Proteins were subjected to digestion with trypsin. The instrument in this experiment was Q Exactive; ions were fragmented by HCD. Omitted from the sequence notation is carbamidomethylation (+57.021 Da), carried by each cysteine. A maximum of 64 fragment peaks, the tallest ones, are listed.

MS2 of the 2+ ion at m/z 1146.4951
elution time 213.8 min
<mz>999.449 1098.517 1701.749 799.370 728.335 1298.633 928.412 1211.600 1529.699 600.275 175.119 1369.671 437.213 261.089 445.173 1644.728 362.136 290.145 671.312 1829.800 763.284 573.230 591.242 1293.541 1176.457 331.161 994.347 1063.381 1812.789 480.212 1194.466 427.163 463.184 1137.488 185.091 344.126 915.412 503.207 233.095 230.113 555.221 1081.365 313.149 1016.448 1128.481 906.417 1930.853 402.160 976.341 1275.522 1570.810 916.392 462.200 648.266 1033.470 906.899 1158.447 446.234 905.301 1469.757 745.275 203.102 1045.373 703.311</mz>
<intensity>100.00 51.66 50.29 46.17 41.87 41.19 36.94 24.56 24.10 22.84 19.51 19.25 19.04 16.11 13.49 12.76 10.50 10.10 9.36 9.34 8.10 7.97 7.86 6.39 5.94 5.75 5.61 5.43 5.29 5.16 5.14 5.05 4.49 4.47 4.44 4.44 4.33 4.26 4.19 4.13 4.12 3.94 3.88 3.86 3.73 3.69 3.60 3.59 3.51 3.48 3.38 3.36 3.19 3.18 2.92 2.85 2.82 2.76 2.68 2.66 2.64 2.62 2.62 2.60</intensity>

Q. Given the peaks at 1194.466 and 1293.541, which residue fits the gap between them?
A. The distance between the peaks is 99.075, which fits the residue mass of valine (V), 99.068.

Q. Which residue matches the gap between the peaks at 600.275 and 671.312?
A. A gap of 71.037 fits alanine (A), residue mass 71.037.

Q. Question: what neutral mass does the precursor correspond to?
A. 2290.976 Da, obtained as 2 × (m/z − 1.00728).

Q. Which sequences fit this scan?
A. M(+15.99)ETTQGDCAALVAEAGAYFDR
Confidence: 99%
Could also be: -

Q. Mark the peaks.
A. 175.12 (y1+) | 185.09 (int TT-H2O) | 203.10 (int TT) | 230.11 (int TQ) | 290.15 (y2+) | 313.15 (int TTQ-H2O) | 331.16 (int TTQ) | 402.16 (int TQGD) | 437.21 (y3+) | 600.28 (y4+) | 671.31 (y5+) | 728.34 (y6+) | 799.37 (y7+) | 928.41 (y8+) | 999.45 (y9+) | 1063.38 (b10-H2O+) | 1098.52 (y10+) | 1137.49 (precursor-H2O++) | 1176.46 (b11-H2O+) | 1194.47 (b11+) | 1211.60 (y11+) | 1275.52 (b12-H2O+) | 1293.54 (b12+)

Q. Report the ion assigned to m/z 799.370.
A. That peak, m/z 799.370, is y7+: the last 7 residues (AGAYFDR), charge 1+.

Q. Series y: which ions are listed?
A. y1, y2, y3, y4, y5, y6, y7, y8, y9, y10 and y11.

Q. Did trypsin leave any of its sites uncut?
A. There are none.